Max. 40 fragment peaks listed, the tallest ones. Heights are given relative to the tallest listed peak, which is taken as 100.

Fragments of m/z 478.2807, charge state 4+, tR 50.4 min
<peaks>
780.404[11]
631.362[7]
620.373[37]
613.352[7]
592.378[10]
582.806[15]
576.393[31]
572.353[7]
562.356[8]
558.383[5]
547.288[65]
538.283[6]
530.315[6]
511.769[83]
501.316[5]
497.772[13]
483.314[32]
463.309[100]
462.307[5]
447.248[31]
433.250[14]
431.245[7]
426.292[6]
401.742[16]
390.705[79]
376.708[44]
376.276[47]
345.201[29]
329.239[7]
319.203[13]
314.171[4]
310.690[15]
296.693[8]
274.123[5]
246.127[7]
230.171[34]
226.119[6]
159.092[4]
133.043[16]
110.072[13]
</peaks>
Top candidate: [+229.1629]-PVGHC[+57.0215]LEAAAVLSK[+229.1629], confident, 99%
Mods: a TMT 6/10/11-plex tag on the N-terminus, carbamidomethylation on C5 and a TMT 6/10/11-plex tag on K14
Elemental formula: C79[13C]8H146N20[15N]2O23S
Bond coverage: 11 of 13
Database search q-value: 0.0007
Protein: Pyruvate dehydrogenase E1 component subunit beta, mitochondrial (Pdhb, Q9D051)
Location: 245-258
Observed mass: 1909.094 Da
Order not fixed by the main ion series: P1-V2, A10-V11
Fragment annotation:
463.31: y2
511.77: b7(2+)
390.71: b5(2+)
547.29: b8(2+)
376.28: y1
620.37: b4
230.17: cleaved tag
483.31: b3
576.39: y3
447.25: b6(2+)
133.04: imm C(cam)
582.81: b9(2+)
310.69: b4(2+)
110.07: imm H
780.40: b5
592.38: a4
246.13: internal C[+57.0215]L-28
426.29: b2
538.28: b8-18(2+)
274.12: internal C[+57.0215]L
558.38: y3-18
314.17: internal LEA

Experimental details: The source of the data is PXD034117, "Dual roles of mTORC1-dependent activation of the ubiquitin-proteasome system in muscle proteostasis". The sample was taken from Mus musculus. Sample conditions: material: skeletal muscle. Proteins were digested with trypsin. Data acquired on Q Exactive HF.